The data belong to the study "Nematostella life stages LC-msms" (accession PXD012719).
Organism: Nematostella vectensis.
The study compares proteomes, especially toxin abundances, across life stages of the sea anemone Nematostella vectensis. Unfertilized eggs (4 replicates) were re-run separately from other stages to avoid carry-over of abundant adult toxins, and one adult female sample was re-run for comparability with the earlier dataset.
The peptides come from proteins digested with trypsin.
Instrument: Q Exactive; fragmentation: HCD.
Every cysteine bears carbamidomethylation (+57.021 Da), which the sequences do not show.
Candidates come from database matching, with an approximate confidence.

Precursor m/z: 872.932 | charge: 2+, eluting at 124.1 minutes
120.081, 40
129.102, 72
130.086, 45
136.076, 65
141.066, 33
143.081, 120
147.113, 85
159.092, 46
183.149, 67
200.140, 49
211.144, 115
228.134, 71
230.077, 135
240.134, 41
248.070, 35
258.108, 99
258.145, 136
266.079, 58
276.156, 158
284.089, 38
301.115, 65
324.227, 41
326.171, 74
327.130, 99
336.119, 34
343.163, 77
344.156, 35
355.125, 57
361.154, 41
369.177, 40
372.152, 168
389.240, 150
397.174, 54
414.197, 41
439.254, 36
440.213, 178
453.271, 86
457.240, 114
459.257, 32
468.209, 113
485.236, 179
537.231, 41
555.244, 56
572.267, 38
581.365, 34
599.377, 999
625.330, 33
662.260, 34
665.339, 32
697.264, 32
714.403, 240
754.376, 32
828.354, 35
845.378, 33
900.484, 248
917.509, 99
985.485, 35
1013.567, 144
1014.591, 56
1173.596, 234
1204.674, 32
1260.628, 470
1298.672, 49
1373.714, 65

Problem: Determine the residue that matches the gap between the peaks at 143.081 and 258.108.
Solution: A difference of 115.027 is observed; it matches aspartate (D), residue mass 115.027.

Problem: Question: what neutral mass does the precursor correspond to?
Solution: It comes to 1743.849 Da, via (m/z − 1.00728) × 2.

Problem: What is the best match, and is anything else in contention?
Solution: AADNLSCLWDPLLEK
Confidence in the match: very high

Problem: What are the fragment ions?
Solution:
* 129.102 = y1-18
* 130.086 = y1-17
* 143.081 = b2
* 147.113 = y1
* 159.092 = imm. W
* 183.149 = internal PL-28
* 200.140 = internal NL-28
* 211.144 = internal PL
* 228.134 = internal NL
* 230.077 = internal DN
* 248.070 = internal SC
* 258.108 = b3
* 258.145 = y2-18
* 276.156 = y2
* 301.115 = internal ADN
* 324.227 = internal PLL
* 326.171 = internal DPL
* 343.163 = internal DNL
* 344.156 = a4
* 355.125 = b4-17
* 361.154 = internal LSC
* 372.152 = b4
* 389.240 = y3
* 414.197 = internal ADNL
* 439.254 = internal DPLL
* 453.271 = internal PLLE
* 457.240 = a5
* 468.209 = b5-17
* 485.236 = b5
* 555.244 = b6-17
* 572.267 = b6
* 581.365 = y5-18
* 599.377 = y5
* 714.403 = y6
* 828.354 = b8-17
* 845.378 = b8
* 900.484 = y7
* 1013.567 = y8
* 1173.596 = y9
* 1260.628 = y10
* 1373.714 = y11

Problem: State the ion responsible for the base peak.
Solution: Peak m/z 599.377 -> y5: the last 5 residues (PLLEK), charge 1+.